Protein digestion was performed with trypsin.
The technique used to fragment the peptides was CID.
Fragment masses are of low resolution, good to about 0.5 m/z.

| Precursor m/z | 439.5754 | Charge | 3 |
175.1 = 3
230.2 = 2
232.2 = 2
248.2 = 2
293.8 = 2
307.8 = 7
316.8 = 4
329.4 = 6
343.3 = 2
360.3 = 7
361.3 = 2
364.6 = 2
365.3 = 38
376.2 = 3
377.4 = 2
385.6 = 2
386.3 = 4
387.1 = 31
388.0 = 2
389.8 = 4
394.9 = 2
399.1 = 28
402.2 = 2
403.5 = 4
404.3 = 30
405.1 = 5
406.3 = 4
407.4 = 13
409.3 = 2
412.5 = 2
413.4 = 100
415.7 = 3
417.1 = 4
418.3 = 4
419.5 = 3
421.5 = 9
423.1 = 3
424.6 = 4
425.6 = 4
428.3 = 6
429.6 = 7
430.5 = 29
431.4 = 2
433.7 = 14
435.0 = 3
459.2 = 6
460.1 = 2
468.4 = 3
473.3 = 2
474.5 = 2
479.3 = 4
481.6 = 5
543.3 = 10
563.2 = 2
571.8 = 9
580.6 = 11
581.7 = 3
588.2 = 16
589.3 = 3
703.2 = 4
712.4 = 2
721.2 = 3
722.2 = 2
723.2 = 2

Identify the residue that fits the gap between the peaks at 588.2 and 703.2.
The gap amounts to 115.0; the matching residue is aspartate (D) at residue mass 115.0.

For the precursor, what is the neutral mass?
It is 1315.704 Da, since (m/z − 1.00728) × 3 gives that value.

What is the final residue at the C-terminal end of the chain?
Arginine, symbol R.

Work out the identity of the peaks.
b4^2 365.3 | y5 588.2 | p-H2O^3 433.7 | b7^2 543.3 | b8^2 571.8 | y3 360.3 | y4 459.2 | y6 703.2 | b1 386.3 | y1 175.1 | y5 13C 589.3 | y4 13C 460.1 | y3 13C 361.3

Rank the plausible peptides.
  [+229.1629]-RVEDEVQGR | confident

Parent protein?
WD repeat-containing protein 81 (Wdr81, Q5ND34), residues 887 to 895.

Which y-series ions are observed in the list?
y1, y3, y4, y5 and y6.